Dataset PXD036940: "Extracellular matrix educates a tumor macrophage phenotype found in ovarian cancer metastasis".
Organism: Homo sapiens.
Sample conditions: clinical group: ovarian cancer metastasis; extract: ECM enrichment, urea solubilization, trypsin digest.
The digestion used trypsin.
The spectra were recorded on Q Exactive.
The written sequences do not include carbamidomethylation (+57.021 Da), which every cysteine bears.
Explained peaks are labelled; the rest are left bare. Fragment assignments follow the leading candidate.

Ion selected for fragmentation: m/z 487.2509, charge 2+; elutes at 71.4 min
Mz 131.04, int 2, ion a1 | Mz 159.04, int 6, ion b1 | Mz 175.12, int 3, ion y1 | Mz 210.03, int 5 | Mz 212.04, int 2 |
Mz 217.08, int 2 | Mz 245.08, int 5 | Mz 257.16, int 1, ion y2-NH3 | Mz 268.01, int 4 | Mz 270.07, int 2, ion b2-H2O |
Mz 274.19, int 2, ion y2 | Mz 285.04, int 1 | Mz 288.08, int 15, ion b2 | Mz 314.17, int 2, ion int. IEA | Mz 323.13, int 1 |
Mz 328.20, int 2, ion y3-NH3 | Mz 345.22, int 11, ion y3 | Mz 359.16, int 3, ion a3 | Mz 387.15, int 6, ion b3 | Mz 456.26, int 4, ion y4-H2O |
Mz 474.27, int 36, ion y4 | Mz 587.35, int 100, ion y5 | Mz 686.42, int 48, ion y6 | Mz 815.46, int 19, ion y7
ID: [Carbamyl]-DEVIEAVR [fairly confident]
Molecular formula: C40H68N12O16
Observed mass: 972.487 Da
Order not shown by the fragments: none